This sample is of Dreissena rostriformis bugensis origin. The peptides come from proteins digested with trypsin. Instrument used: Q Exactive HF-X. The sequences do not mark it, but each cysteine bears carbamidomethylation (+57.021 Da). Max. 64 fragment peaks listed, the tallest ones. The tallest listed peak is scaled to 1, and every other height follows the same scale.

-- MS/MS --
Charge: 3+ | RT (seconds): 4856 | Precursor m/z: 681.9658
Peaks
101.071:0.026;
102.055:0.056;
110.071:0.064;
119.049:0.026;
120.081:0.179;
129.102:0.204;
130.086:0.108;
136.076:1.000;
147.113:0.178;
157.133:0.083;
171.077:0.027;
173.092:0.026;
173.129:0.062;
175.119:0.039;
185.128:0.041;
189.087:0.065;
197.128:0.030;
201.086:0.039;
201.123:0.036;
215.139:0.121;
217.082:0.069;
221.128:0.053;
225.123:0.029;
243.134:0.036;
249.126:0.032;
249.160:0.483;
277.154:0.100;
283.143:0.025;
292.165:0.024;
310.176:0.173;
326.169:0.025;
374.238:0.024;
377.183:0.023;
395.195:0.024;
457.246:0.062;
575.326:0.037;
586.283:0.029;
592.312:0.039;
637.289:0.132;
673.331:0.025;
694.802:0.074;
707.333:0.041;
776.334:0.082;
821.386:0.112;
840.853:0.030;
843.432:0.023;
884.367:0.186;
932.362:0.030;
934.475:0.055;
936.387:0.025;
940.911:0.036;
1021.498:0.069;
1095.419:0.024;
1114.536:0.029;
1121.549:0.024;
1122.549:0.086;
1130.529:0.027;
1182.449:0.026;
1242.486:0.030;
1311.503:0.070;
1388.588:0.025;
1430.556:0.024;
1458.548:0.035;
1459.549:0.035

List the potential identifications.
1. YLSEYN(+0.98)GDRTEEEFYK (98%)

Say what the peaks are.
136.08 imm(Y) | 249.16 a2 | 129.10 y1-H2O | 884.37 y14++ | 120.08 imm(F) | 147.11 y1 | 310.18 y2 | 637.29 y10++ | 130.09 y1-NH3 | 277.15 b2 | 776.33 y12++ | 694.80 y11++ | 217.08 internal-SE | 189.09 internal-SE-CO | 173.13 internal-LS-CO | 457.25 y3 | 102.06 imm(E) | 201.12 internal-LS | 940.91 y15++ | 840.85 y13++ | 586.28 y4 | 1388.59 y11 | 292.17 y2-H2O